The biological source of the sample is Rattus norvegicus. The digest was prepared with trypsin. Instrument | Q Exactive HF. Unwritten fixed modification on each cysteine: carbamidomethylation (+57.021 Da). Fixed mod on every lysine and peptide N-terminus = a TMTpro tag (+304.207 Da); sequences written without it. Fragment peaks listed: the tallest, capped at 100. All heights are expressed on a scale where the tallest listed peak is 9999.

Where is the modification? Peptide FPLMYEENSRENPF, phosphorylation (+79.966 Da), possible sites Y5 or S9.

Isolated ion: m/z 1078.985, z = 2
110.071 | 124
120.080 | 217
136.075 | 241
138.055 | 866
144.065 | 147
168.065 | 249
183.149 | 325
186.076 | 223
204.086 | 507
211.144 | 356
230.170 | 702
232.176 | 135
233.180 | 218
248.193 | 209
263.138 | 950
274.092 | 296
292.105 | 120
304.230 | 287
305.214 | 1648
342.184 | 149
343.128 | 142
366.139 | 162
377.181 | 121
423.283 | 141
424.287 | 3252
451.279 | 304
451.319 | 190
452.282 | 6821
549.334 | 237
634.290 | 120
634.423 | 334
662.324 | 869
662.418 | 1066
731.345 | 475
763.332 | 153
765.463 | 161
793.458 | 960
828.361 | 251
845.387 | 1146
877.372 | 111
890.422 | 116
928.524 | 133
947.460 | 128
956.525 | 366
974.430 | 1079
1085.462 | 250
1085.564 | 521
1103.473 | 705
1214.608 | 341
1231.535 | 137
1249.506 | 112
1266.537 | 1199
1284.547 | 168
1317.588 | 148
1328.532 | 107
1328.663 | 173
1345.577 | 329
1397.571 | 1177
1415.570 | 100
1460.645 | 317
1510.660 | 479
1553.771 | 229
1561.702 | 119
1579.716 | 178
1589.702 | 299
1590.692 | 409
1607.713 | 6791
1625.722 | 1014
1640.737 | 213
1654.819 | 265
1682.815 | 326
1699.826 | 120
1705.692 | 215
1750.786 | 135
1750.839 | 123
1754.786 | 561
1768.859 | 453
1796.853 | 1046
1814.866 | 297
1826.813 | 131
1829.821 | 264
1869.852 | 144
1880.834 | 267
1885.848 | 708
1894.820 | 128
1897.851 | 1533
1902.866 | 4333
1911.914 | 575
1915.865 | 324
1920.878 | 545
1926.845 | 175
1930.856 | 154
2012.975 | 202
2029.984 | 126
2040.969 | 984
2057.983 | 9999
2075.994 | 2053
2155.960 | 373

The site is S9: FPLMYEENS[Phospho]RENPF. A fit to b5 at 956.525, b6 at 1085.564 and b7 at 1214.608 is obtained with S9 and not with Y5.

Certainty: 99%
Fragment matches: immonium F 120.080, immonium Y 136.075, int PL-CO 183.149, int PL 211.144, y2 263.138, whole tag 305.214, int PLM 342.184, y3 377.181, a1 424.287, b1 452.282, b2 549.334, int PLMYE 634.290, a3 634.423, y5 662.324, b3 662.418, y6-H3PO4 731.345, int PLMYEE 763.332, a4 765.463, b4 793.458, y7-H3PO4 845.387, a5 928.524, b13-H3PO4++ 947.460, b5 956.525, y8-H3PO4 974.430, b6 1085.564, y9-H3PO4 1103.473, b7 1214.608, y10-H3PO4 1266.537, y11-H3PO4 1397.571, y12-H3PO4 1510.660, b10-H3PO4 1553.771, y13-H3PO4 1607.713, b11-H3PO4 1682.815, y13 1705.692, b12-H3PO4 1796.853, b12 1894.820